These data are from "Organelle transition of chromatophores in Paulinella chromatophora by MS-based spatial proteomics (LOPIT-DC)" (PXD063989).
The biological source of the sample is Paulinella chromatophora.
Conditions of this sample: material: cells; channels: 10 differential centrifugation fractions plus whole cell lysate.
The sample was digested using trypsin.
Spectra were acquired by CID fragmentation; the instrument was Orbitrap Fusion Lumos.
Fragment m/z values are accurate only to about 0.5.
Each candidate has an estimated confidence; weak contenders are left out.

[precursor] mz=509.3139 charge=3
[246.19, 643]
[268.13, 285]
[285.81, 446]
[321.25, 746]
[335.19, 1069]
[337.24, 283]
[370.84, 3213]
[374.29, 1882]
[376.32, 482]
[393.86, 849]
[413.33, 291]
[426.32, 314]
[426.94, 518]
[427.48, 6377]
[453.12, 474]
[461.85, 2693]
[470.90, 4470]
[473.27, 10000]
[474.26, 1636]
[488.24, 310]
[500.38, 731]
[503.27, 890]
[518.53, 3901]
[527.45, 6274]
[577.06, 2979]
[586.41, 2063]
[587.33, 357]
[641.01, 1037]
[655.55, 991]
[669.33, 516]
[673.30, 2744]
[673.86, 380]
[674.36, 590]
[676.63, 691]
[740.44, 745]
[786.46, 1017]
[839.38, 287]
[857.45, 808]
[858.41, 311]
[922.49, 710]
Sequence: DK(+229.16)PVALSIVQAR
Match confidence: 99%
Precursor error: +0.5 ppm
Intensity explained: 88%
Bonds covered: 8 of 11
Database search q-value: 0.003
Measured neutral mass: 1524.920 Da
Residues whose order the peaks leave open: D1-P3, I8-V9
Peaks accounted for: y4 or b2 = 473.27; b6++ = 427.48; y10++ or b8++ = 527.45; b7++ = 470.90; b8-H2O++ or y10-H2O++ = 518.53; b5++ = 370.84; b9++ = 577.06; y6 = 673.30; b7-H2O++ = 461.85; y5 = 586.41; y3 = 374.29; b4++ = 335.19; b10++ = 641.01; y7 = 786.46; prec-H2O+++ = 503.27; y7++ = 393.86; y8 = 857.45; b5 = 740.44; b7-H2O = 922.49; b11++ = 676.63; y2 = 246.19; b4 = 669.33; b3++ = 285.81; y5 13C = 587.33; y8 13C = 858.41; y6++ = 337.24